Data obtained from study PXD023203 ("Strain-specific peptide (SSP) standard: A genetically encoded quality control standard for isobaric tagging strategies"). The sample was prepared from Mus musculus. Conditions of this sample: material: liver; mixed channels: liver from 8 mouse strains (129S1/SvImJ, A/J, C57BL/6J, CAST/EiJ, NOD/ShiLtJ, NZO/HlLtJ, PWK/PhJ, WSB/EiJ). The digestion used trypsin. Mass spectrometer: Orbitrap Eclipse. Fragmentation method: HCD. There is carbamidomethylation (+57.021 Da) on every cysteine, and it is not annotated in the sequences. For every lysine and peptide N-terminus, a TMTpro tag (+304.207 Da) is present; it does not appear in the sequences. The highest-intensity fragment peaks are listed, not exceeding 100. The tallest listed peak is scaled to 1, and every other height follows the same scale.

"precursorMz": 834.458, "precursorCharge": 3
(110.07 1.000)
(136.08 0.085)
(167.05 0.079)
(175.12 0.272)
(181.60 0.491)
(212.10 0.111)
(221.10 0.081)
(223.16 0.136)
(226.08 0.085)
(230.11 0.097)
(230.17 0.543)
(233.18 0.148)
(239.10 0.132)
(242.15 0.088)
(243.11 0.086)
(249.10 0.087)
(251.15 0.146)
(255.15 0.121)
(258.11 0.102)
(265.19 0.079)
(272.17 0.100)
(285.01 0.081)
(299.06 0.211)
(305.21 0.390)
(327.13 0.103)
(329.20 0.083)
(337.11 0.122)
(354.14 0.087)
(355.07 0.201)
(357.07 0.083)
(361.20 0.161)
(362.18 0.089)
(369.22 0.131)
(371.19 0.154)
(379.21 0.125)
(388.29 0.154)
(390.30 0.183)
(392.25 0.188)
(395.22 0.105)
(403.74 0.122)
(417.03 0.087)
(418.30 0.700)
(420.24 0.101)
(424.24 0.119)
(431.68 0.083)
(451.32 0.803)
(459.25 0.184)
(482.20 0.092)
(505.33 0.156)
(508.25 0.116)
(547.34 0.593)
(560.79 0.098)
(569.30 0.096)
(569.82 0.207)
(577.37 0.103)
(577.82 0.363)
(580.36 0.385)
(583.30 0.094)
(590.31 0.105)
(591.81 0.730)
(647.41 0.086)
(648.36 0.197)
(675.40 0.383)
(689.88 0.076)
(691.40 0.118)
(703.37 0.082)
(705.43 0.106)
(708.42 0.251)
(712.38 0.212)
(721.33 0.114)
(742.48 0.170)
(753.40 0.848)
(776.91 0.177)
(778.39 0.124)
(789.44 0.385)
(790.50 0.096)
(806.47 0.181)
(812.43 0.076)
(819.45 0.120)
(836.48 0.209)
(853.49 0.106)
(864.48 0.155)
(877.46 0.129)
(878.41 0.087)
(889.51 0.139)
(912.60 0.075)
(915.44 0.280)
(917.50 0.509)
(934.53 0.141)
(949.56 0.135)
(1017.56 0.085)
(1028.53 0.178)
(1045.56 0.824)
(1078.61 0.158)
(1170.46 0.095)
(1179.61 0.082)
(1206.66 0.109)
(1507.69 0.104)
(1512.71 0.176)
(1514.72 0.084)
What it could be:
1. LEQNQQHLQELQQEK [high]
Modified residues: only the fixed ones; Theoretical neutral mass: 2500.3531 Da; Explained intensity: 52%; From protein: Lys-63-specific deubiquitinase BRCC36 (Brcc3, P46737); Protein positions: 266-280
Peaks accounted for: 451.32 = y1 | 580.36 = y2 | 708.42 = y3 | 836.48 = y4 | 949.56 = y5 | 1078.61 = y6 | 1206.66 = y7 | 418.30 = b1 | 547.34 = b2 | 675.40 = b3 | 789.44 = b4 | 917.50 = b5 | 1045.56 = b6 | 591.81 = b7^2 | 648.36 = b8^2 | 712.38 = b9^2 | 776.91 = b10^2 | 691.40 = y3-NH3 | 819.45 = y4-NH3 | 1028.53 = b6-NH3 | 583.30 = b7-NH3^2 | 703.37 = b9-H2O^2 | 390.30 = a1 | 647.41 = a3 | 889.51 = a5 | 1017.56 = a6 | 223.16 = int(HL-CO) | 230.11 = int(EQ-CO) | 242.15 = int(LQ) | 243.11 = int(QN) | 251.15 = int(HL) | 258.11 = int(EQ) | 371.19 = int(LQE) | 379.21 = int(QHL) | 508.25 = int(HLQE) | 110.07 = H immonium | 305.21 = cleaved tag